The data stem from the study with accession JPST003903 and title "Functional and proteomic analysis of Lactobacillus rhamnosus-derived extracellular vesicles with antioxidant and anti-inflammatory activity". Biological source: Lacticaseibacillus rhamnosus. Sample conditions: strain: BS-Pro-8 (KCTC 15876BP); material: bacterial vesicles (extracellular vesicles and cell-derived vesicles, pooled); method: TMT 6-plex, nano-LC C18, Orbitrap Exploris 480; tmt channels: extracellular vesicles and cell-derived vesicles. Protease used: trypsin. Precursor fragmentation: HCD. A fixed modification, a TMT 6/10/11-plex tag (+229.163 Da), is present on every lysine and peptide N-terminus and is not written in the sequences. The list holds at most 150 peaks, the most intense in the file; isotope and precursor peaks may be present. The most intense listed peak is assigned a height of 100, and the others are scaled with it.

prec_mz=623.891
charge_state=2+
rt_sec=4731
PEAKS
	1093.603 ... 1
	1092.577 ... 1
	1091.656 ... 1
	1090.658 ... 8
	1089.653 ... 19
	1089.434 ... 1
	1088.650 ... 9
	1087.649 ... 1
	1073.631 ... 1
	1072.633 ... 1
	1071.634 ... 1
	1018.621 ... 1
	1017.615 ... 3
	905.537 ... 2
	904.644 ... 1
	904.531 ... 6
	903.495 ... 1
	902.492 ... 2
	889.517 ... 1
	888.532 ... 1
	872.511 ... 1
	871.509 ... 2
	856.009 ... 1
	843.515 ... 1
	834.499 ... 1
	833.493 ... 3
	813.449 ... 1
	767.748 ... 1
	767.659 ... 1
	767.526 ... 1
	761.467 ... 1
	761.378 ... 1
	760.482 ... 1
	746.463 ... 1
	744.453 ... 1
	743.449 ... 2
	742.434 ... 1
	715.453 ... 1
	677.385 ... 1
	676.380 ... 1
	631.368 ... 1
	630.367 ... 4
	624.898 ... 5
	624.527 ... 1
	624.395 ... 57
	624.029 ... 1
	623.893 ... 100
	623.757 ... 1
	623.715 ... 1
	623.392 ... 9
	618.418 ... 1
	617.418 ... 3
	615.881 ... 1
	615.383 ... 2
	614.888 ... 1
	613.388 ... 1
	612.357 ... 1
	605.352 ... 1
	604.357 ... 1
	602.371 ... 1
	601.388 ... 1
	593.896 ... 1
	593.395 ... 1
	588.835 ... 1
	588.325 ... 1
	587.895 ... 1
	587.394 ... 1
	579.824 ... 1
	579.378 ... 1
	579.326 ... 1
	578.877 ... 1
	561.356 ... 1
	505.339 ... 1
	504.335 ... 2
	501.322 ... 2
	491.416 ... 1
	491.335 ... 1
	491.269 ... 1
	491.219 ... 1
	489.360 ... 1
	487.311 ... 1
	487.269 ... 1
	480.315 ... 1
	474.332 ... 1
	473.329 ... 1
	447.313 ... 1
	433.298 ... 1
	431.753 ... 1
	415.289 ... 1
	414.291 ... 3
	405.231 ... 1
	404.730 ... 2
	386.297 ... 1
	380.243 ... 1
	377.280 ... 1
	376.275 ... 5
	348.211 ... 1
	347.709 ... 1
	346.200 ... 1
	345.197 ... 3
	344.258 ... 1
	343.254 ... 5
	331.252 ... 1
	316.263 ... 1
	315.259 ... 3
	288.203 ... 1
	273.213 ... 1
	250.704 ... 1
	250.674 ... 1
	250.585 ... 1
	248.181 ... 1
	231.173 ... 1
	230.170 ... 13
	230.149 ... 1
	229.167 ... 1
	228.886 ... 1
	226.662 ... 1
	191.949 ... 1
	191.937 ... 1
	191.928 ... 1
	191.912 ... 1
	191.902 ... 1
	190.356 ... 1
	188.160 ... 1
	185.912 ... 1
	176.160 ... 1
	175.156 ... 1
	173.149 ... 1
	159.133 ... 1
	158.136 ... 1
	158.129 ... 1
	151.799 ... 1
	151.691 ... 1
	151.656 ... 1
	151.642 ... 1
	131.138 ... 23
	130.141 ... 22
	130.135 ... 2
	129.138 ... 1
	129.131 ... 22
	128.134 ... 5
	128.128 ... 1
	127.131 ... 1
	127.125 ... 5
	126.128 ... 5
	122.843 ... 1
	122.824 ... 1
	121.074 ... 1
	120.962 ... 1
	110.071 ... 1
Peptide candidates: {"LASELQK": "secure"}
Modifications: only the fixed ones | Calculated mass: 1245.7698 Da | Bonds covered: 6 of 6 | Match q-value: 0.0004 | From protein: UvrABC system protein A (uvrA, A0AAX0K4M9) | Location: 838-844 | Residues the ladder does not order: none
Fragment matches: y1 376.275; y2 504.335; y3 617.418; y4 746.463; y5 833.493; y6 904.531; b1 343.254; b2 414.291; b3 501.322; b4 630.367; b5 743.449; b6 871.509; y2-17 487.311; b4-18 612.357; a1 315.259; a2 386.297; a3 473.329; a4 602.371; a5 715.453; a6 843.515; precursor-18^2 614.888; precursor-17^2 615.383; precursor^2 623.893; tag ion 230.170; reporter 126.128; reporter 127.125; reporter 127.131; reporter 128.128; reporter 128.134; reporter 129.131; reporter 129.138; reporter 130.135; reporter 130.141; reporter 131.138; tag ion+i 231.173; a1+i 316.263; b1+i 344.258; y1+i 377.280; y2+i 505.339; precursor-17^2+i 615.881; y3+i 618.418; precursor^2+i 624.395; precursor^2+2i 624.898; b4+i 631.368; b5+i 744.453; y5+i 834.499; b6+i 872.511; y6+i 905.537